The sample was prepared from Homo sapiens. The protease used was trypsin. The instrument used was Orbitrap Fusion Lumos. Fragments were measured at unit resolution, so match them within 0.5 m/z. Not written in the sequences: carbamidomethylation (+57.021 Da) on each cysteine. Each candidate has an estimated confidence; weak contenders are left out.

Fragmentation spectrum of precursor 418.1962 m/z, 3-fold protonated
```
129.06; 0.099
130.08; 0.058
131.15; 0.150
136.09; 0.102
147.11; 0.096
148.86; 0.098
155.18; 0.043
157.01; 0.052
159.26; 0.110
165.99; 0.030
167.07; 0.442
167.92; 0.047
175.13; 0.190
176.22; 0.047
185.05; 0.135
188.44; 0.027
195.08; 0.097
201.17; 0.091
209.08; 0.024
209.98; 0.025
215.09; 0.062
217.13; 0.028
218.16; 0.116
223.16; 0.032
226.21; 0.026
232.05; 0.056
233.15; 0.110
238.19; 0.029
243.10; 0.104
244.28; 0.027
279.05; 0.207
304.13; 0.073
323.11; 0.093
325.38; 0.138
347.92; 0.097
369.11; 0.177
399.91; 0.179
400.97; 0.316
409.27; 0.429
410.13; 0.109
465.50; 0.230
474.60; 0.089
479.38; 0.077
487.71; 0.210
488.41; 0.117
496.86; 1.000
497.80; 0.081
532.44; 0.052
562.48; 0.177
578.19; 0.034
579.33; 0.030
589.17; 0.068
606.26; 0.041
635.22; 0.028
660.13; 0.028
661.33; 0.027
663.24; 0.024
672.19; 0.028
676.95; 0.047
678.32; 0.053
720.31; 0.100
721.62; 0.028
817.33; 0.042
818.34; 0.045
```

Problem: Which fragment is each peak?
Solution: 147.11 = y1, 175.13 = y3^2, 129.06 = b2, 720.31 = b6, 409.27 = y7^2 or b7^2

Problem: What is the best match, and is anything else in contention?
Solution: GAFCQRPSSDK (0.95)

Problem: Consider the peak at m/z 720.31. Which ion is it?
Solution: At m/z 720.31 the ion is b6, which denotes the first 6 residues (GAFCQR), charge 1+.

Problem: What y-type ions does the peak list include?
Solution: y1 and y3.

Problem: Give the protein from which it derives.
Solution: Isoform 2 of Thymidine kinase 2, mitochondrial (TK2, O00142-2), residues 2 to 12.

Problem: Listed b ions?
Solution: b2 and b6.